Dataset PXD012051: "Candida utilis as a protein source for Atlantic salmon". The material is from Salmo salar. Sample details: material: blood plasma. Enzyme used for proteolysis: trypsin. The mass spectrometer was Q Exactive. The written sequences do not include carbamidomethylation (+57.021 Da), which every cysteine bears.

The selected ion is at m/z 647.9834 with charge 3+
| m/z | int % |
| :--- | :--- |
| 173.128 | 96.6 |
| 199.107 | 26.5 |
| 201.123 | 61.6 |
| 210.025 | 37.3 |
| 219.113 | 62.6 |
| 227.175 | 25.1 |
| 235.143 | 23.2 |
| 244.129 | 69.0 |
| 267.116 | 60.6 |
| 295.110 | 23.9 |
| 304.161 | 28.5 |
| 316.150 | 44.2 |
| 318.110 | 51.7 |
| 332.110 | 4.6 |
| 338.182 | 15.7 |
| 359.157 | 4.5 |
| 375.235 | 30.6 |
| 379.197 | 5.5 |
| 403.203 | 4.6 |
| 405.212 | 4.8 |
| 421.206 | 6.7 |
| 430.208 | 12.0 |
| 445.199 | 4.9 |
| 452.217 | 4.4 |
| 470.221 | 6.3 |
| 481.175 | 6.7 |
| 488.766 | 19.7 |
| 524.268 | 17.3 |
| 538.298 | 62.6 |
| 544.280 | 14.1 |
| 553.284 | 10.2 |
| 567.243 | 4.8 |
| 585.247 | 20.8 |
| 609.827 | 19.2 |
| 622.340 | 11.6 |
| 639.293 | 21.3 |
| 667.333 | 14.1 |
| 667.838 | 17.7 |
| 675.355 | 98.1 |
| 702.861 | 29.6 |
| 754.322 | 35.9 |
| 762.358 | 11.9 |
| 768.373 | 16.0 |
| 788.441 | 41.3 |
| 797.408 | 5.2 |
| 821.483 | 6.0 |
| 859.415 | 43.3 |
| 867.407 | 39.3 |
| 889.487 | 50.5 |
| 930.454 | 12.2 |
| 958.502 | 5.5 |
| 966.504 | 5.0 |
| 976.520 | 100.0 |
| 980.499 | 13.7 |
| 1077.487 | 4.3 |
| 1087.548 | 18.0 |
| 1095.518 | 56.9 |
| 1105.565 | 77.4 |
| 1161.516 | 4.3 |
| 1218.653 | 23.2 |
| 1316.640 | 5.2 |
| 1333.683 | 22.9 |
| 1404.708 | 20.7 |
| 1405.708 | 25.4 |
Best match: SGVYMADLESTLHYSLR
Confidence in the match: confident
Modifications: none; Formula: C85H132N22O28S; Theoretical neutral mass: 1940.9302 Da; From protein: Sulfhydryl oxidase (LOC106584316, A0A1S3PBL0); Position in protein: 307-323
Assignments: 173.128 (SL-CO internal) | 201.123 (SL internal) | 244.129 (b3+) | 267.116 (YM-CO internal) | 295.110 (YM internal) | 318.110 (MAD internal) | 338.182 (y5++) | 375.235 (y3+) | 481.175 (YMAD internal) | 488.766 (y8++) | 538.298 (y4+) | 544.280 (y9-H2O++) | 553.284 (y9++) | 609.827 (y10++) | 667.333 (y11++) | 667.838 (y11++ M+1) | 675.355 (y5+) | 702.861 (y12++) | 768.373 (y13++) | 788.441 (y6+) | 889.487 (y7+) | 958.502 (y8-H2O+) | 976.520 (y8+) | 1087.548 (y9-H2O+) | 1105.565 (y9+) | 1218.653 (y10+) | 1316.640 (y11-NH3+) | 1333.683 (y11+) | 1404.708 (y12+) | 1405.708 (y12+ M+1)